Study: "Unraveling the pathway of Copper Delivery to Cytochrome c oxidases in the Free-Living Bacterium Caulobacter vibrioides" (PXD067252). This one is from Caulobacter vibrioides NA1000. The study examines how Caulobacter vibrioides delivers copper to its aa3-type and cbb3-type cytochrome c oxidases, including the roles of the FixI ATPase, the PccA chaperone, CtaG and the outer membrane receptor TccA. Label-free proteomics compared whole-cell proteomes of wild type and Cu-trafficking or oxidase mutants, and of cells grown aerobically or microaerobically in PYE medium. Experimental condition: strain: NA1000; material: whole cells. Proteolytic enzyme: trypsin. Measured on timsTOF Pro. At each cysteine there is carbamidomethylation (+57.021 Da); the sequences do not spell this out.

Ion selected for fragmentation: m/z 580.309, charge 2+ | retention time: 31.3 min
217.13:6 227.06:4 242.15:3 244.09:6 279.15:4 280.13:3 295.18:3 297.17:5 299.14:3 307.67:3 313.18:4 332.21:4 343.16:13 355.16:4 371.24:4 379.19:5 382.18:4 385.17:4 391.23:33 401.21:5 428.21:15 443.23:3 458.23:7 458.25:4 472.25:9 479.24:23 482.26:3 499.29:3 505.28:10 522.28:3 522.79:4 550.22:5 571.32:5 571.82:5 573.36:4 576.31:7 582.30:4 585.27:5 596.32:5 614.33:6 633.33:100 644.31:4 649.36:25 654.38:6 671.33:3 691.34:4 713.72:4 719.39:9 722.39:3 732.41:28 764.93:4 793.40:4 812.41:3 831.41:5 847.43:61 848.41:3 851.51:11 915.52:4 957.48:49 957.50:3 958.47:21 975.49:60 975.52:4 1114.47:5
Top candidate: AIQDVGANPFK (prob. 99%)
PTMs: none
Calculated mass: 1158.6033 Da
Matched intensity: 64%
Protein match: Serine palmitoyltransferase (spt, A0A0H3C7E9)
Organism: Caulobacter vibrioides
Observed mass: 1158.603 Da
What each peak is:
217.13 6 ?
227.06 4 ?
242.15 3 int IQ
244.09 6 int QD
279.15 4 ?
280.13 3 ?
295.18 3 ?
297.17 5 ?
299.14 3 ?
307.67 3 ?
313.18 4 ?
332.21 4 ?
343.16 13 int QDV
355.16 4 ?
371.24 4 ?
379.19 5 ?
382.18 4 ?
385.17 4 ?
391.23 33 y3+
401.21 5 ?
428.21 15 b4+
443.23 3 ?
458.23 7 ?
458.25 4 ?
472.25 9 ?
479.24 23 y9-H2O++
482.26 3 ?
499.29 3 ?
505.28 10 y4+
522.28 3 ?
522.79 4 ?
550.22 5 ?
571.32 5 ?
571.82 5 ?
573.36 4 ?
576.31 7 y5+
582.30 4 ?
585.27 5 ?
596.32 5 ?
614.33 6 ?
633.33 100 y6+
644.31 4 ?
649.36 25 ?
654.38 6 ?
671.33 3 ?
691.34 4 ?
713.72 4 ?
719.39 9 ?
722.39 3 ?
732.41 28 y7+
764.93 4 ?
793.40 4 ?
812.41 3 ?
831.41 5 ?
847.43 61 y8+
848.41 3 ?
851.51 11 ?
915.52 4 ?
957.48 49 y9-H2O+
957.50 3 ?
958.47 21 y9-NH3+
975.49 60 y9+
975.52 4 ?
1114.47 5 ?